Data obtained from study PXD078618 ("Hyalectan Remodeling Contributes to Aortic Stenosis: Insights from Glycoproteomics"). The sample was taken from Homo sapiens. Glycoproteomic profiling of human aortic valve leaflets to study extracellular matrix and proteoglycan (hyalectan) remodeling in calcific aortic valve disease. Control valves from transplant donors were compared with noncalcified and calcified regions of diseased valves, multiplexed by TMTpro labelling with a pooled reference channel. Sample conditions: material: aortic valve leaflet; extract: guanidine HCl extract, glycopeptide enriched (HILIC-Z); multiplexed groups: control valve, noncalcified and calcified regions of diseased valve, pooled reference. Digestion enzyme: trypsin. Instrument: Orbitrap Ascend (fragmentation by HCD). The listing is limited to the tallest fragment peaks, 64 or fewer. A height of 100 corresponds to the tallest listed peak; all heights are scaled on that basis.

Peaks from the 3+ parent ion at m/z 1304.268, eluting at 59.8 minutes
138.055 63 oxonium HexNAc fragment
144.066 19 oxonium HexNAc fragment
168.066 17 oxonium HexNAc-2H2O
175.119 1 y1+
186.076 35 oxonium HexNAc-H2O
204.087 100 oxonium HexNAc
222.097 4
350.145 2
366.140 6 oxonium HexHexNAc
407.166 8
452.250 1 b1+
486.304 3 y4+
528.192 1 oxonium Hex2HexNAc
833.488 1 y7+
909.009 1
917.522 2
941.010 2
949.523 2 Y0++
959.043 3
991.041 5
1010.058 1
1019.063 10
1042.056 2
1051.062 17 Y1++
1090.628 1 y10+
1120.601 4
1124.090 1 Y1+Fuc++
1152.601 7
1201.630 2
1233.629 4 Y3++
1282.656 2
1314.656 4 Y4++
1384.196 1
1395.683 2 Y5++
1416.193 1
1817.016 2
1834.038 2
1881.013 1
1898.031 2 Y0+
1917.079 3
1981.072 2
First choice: [+304.2071]-M[+15.9949]IEN[+2012.7454]GSLSFLPTLR, 90%
PTMs: a TMTpro tag on the N-terminus, oxidation on M1 and an N-glycan of composition HexNAc6Hex4Fuc1 on N4 | Chemical formula: C156[13C]7H269N25[15N]2O79S | Calculated monoisotopic mass: 3909.7758 Da | Share of listed intensity explained: 81% | Cleavages seen: 5 of 13 | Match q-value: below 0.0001 | Protein's organism: Homo sapiens | Observed mass: 3909.782 Da